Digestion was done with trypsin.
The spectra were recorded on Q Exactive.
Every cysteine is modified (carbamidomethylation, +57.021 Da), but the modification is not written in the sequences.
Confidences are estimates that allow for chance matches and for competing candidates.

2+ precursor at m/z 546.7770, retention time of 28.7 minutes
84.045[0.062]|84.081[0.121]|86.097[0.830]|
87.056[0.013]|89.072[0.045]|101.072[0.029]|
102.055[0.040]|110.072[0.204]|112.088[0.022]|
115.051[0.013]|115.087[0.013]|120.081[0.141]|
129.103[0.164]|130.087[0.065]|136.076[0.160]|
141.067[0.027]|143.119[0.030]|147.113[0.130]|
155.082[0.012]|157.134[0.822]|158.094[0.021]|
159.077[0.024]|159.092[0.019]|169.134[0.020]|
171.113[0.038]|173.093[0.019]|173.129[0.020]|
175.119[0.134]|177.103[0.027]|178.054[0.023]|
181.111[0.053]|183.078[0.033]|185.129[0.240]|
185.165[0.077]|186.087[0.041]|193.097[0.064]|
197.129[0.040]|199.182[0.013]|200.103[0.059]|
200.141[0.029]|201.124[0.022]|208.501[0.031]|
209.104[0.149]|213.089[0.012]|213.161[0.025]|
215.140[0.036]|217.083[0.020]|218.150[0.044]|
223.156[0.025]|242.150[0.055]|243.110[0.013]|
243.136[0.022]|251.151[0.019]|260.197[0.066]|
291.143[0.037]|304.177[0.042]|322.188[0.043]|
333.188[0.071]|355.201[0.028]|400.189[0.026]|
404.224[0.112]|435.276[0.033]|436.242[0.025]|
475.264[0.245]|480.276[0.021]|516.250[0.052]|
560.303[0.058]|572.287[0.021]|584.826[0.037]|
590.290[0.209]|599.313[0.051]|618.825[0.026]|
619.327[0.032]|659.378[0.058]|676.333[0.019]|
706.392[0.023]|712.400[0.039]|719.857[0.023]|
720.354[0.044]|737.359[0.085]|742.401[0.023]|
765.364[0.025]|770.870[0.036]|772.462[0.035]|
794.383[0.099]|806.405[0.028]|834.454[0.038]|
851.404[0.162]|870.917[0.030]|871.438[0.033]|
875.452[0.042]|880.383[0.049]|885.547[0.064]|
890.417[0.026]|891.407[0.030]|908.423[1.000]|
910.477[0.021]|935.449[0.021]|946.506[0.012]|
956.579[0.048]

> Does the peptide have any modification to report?
The answer is no.

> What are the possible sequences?
ALGGGFDAAGTR [0.99]

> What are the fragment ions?
908.423  y10
86.097  L/I immonium
157.134  a2
475.264  y5
185.129  b2
590.290  y6
851.404  y9
120.081  F immonium
175.119  y1
404.224  y4
794.383  y8
737.359  y7
333.188  y3
200.103  internal AAG
242.150  b3
171.113  internal LG
143.119  internal LG-CO
141.067  internal GT-H2O
890.417  y10-H2O
159.077  internal GT
112.088  R-NH3 immonium
158.094  y1-NH3
87.056  internal GG-CO
115.051  internal GG
Further peaks fit a co-eluting peptide: HALIVGGADLK [z=2] - y1 147.113, b2 209.104, y2 260.197, b3 322.188, y6 560.303, y7 659.378, y8 772.462, y9 885.547, y10 956.579